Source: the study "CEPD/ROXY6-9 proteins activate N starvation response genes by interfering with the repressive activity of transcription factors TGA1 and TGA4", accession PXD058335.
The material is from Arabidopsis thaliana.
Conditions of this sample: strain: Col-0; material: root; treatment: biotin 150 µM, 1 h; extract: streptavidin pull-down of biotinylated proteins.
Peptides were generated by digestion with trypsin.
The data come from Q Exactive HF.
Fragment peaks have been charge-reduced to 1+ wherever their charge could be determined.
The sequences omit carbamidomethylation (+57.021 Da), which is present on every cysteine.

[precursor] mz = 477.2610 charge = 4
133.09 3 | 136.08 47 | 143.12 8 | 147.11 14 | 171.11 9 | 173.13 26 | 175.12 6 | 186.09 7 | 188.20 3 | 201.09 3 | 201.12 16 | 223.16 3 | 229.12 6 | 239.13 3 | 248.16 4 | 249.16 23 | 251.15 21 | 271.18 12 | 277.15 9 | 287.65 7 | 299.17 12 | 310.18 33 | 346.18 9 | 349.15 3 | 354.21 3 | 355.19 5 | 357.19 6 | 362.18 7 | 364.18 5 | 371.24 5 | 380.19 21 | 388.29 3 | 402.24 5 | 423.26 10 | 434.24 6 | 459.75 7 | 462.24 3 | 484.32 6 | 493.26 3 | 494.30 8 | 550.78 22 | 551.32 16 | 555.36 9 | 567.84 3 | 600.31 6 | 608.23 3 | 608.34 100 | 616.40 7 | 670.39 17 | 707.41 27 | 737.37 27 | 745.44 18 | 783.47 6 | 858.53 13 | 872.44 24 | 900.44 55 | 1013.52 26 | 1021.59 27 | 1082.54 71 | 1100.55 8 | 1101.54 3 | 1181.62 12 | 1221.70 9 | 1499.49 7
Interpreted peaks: y1 +K = 147.11 | y2 +Y = 310.18 | y3 +L = 423.26 | y4 +A = 494.30 | y5 +G = 551.32 | y6 +G = 608.34 | y7 +V = 707.41 | y7²⁺ = 354.21 | b2 +AE = 201.09 | b3 +R = 357.19 | b6 +PPW = 737.37 | b7 +Y = 900.44 | b8 +L = 1013.52 | b9 +S = 1100.55 | b9²⁺ = 550.78 | b10²⁺ +V = 600.31 | b9-H2O = 1082.54 | b10-H2O = 1181.62 | a7 = 872.44 | LS-CO internal = 173.13 | GGA internal = 186.09 | LS internal = 201.12 | YL-CO internal = 249.16 | YL internal = 277.15 | GGAL internal = 299.17 | Imm-Y = 136.08
First choice: AERPPWYLSVVGGALYK, 99%
Formula: C91H136N22O23
Calculated monoisotopic mass: 1905.0149 Da
Share of listed intensity explained: 68%
Cleavages seen: 13 of 16
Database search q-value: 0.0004